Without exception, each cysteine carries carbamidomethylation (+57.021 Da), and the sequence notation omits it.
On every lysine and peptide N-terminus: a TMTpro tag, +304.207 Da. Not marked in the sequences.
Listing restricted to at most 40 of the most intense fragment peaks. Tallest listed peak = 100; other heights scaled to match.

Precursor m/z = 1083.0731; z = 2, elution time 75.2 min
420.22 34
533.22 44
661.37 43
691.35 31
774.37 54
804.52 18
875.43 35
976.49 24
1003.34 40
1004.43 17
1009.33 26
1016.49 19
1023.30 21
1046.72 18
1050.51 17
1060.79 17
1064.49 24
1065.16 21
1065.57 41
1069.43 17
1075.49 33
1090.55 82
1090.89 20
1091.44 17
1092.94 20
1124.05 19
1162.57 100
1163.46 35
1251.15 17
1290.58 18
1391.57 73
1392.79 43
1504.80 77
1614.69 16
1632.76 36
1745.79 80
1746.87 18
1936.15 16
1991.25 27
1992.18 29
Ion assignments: b1 (420.22), y5 (533.22), b3 (661.37), y7 (691.35), b4 (774.37), y8 (804.52), b5 (875.43), b6 (1003.34), b6 isotope (1004.43), y11 (1075.49), b7 (1090.55), y12 (1162.57), y12 isotope (1163.46), y13 (1290.58), y14 (1391.57), y15 (1504.80), y16-H2O or b13-H2O (1614.69), y16 (1632.76), y17 (1745.79), y17 isotope (1746.87)
Assignment: DIQLTQSPSSLSASVGDR
Conf.: firm, 99%
Runners-up: none
PTMs: only the fixed ones; Formula: C84[13C]7H154N24[15N]2O34; Calculated monoisotopic mass: 2164.1296 Da; Precursor mass error: +0.9 ppm; Bond coverage: 10 of 17; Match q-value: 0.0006; Measured neutral mass: 2164.132 Da

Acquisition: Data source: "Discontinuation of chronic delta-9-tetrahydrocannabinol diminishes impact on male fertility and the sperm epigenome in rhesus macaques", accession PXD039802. Sample: Macaca mulatta. The protease used was trypsin. The data come from Orbitrap Fusion. The fragment scans are low resolution (about ±0.5 m/z).